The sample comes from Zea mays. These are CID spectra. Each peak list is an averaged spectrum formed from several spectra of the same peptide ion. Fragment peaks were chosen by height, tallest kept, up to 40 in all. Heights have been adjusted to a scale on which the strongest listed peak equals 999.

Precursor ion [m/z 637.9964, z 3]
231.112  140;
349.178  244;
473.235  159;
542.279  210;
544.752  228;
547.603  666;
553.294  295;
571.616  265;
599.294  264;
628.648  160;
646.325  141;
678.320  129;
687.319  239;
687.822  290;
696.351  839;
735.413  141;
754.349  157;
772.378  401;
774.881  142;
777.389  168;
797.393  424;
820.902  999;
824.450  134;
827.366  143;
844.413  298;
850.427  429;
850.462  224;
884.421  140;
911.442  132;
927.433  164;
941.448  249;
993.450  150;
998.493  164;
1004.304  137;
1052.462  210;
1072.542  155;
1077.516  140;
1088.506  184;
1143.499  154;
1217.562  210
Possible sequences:
  LSAPGLGVEFGSTPGHVMR - 99%
Mods: none
Stretches of unproven order: L1-A3, G5-L6, G7-V8, V17-R19
Matched peaks: [(542.279, "y4"), (599.294, "y5"), (696.351, "y6"), (797.393, "y7"), (884.421, "y8"), (941.448, "y9"), (1088.506, "y10"), (544.752, "y10^2+"), (1217.562, "y11"), (687.319, "y13^2+"), (772.378, "y15^2+"), (820.902, "y16^2+"), (547.603, "y16^3+"), (824.450, "b9"), (754.349, "b16^2+"), (678.320, "y13-H2O^2+"), (231.112, "internal VM"), (553.294, "internal PGLGVE"), (687.822, "y13^2+ M+1")]